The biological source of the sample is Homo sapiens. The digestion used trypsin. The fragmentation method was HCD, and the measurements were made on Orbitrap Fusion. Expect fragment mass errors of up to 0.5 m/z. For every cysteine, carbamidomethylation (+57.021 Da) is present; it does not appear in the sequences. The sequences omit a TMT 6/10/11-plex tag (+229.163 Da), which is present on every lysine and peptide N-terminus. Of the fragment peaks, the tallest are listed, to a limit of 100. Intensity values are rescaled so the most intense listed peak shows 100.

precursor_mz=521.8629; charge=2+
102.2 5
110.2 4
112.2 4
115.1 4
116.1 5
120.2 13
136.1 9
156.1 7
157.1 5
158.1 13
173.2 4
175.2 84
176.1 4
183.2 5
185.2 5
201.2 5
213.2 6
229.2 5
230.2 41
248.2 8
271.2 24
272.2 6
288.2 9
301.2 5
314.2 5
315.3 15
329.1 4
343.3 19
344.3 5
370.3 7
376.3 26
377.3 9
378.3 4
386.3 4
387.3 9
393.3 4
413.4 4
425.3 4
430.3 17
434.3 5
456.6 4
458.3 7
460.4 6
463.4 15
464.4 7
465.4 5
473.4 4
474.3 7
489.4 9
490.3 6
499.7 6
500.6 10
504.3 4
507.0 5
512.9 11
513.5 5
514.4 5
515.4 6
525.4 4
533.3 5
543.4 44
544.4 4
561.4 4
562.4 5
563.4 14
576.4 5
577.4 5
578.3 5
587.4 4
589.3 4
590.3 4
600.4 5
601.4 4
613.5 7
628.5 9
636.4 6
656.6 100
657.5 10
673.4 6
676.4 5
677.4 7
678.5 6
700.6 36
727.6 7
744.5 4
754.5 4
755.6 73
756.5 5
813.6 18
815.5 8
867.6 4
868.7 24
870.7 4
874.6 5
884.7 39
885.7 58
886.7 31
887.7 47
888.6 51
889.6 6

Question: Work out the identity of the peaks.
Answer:
* 175.2 = y1
* 288.2 = y2
* 387.3 = y3
* 500.6 = y4
* 613.5 = y5
* 700.6 = y6
* 343.3 = b1
* 430.3 = b2
* 543.4 = b3
* 656.6 = b4
* 755.6 = b5
* 868.7 = b6
* 158.1 = y1-NH3
* 271.2 = y2-NH3
* 370.3 = y3-NH3
* 525.4 = b3-H2O
* 315.3 = a1
* 515.4 = a3
* 628.5 = a4
* 512.9 = parent-H2O++
* 544.4 = b3 isotope
* 657.5 = b4 isotope
* 756.5 = b5 isotope

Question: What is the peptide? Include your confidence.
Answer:
  LSLLVLR - near certain

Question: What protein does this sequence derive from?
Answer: Tight junction protein ZO-3 (TJP3, O95049), residues 264 to 270.

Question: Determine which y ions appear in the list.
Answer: y1, y2, y3, y4, y5 and y6.

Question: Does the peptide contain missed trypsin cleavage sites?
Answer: No, none.